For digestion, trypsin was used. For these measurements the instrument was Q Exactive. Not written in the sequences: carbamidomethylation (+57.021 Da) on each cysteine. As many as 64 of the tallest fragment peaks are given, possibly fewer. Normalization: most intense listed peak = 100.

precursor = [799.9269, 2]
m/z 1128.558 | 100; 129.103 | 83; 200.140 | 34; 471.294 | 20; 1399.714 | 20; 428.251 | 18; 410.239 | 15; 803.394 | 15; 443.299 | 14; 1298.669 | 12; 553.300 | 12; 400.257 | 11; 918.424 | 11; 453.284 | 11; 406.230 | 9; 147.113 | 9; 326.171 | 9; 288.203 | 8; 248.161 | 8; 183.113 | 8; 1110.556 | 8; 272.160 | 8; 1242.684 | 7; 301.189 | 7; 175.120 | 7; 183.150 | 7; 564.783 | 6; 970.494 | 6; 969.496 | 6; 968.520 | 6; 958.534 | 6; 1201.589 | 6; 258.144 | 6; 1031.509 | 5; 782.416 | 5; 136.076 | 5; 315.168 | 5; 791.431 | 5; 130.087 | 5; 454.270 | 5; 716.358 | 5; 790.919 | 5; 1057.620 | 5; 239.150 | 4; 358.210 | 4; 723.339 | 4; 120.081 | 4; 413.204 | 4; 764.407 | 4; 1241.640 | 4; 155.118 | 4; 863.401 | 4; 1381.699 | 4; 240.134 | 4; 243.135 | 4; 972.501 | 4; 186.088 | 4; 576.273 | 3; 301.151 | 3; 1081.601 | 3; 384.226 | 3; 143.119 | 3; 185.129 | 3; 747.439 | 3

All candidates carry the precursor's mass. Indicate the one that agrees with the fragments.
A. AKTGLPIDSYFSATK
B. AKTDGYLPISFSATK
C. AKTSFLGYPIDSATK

A fits best.

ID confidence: almost certain
Fragment assignments:
  120.081 F immonium
  129.103 y1-H2O
  130.087 y1-NH3
  136.076 Y immonium
  147.113 y1
  183.113 b2-NH3
  200.140 b2
  248.161 y2
  272.160 internal-TGL
  301.189 b3
  326.171 internal-PID
  358.210 b4
  400.257 internal-KTGL
  406.230 y4
  413.204 internal-PIDS
  443.299 a5
  453.284 b5-H2O
  454.270 b5-NH3
  471.294 b5
  553.300 y5
  564.783 y10++
  716.358 y6
  723.339 internal-PIDSYF
  764.407 y14++
  790.919 precursor-H2O++
  803.394 y7
  918.424 y8
  1031.509 y9
  1110.556 y10-H2O
  1128.558 y10
  1241.640 y11
  1298.669 y12
  1381.699 y13-H2O
  1399.714 y13